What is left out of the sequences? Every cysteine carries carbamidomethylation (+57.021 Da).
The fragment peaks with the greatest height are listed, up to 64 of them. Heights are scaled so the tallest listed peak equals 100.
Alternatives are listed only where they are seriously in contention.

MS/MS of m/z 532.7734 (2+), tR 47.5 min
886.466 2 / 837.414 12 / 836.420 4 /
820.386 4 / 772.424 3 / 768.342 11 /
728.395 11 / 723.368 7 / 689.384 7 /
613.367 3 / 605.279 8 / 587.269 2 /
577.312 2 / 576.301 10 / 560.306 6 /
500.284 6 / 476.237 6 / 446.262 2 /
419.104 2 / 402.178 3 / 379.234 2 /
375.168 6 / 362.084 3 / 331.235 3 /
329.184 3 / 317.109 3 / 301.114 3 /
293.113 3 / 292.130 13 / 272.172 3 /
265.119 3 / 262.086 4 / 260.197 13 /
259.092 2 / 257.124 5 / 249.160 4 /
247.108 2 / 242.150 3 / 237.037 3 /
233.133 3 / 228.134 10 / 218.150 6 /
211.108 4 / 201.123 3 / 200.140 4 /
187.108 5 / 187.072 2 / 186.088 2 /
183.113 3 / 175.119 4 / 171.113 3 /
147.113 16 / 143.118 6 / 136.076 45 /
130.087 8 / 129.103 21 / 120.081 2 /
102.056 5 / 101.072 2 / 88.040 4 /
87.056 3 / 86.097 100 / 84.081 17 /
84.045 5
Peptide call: GGINYNDALK
Assignment confidence: 0.99
Also possible: -
Mods: none
Molecular formula: C46H73N13O16
Cleavages seen: 7 of 9
From protein: TonB-dependent receptor domain protein (PBR_0805, D8E0I0)
Residues: 620-629
Protein's organism: Segatella baroniae
Stretches of unproven order: G1-I3
Annotated peaks:
- Imm-K-NH3, 84.081
- Imm-L/I, 86.097
- a2+, 87.056
- Imm-D, 88.040
- y1-H2O+, 129.103
- y1-NH3+, 130.087
- Imm-Y, 136.076
- internal GI-CO, 143.118
- y1+, 147.113
- internal GI, 171.113
- internal DA, 187.072
- a3+, 200.140
- b3+, 228.134
- y2+, 260.197
- internal NDA, 301.114
- y3+, 331.235
- y4+, 446.262
- y5+, 560.306
- y6+, 723.368
- y7-NH3+, 820.386
- y7+, 837.414

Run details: Sample origin: Segatella baroniae B14. Recorded for this sample: strain: B14; material: cells; medium: M2-B. Proteolytic enzyme: trypsin. Instrument: Q Exactive HF; fragmentation: HCD.